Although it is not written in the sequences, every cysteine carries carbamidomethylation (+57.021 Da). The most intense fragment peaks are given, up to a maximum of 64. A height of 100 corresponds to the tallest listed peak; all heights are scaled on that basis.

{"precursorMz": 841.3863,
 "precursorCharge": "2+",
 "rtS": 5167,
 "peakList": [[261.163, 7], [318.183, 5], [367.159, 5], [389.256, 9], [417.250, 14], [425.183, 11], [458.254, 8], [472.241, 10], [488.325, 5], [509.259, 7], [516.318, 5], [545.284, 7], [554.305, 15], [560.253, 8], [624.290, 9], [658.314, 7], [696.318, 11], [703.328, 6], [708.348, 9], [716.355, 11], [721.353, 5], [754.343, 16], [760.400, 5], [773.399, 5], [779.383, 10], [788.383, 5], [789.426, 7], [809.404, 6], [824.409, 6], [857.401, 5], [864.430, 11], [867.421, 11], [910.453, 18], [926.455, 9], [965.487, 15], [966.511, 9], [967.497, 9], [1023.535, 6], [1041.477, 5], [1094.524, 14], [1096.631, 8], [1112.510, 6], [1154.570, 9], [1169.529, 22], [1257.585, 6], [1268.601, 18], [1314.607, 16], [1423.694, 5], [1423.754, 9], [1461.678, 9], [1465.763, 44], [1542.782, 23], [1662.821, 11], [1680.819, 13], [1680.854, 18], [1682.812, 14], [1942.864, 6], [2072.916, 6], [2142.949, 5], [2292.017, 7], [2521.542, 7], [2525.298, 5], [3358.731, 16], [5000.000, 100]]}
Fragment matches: 554.305 = y4, 864.430 = y6, 965.487 = y7, 1094.524 = y8, 1257.585 = y9, 1314.607 = y10, 1461.678 = y11, 425.183 = b4
Interpretation: GYFGYETFYYLMK [fairly confident, 90%]
Modified residues: none
Calculated mass: 1680.7534 Da
Precursor mass error: +2.8 ppm
Explained intensity: 13%
Observed mass: 1680.758 Da
Order not shown by the fragments: G1-Y2, F8-Y9, Y10-K13

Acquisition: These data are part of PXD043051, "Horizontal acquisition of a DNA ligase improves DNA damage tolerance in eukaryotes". Sample source (organism): Adineta vaga. The sample: material: whole animal soluble protein extract. Digestion protease: trypsin. Mass spectrometer: timsTOF Pro.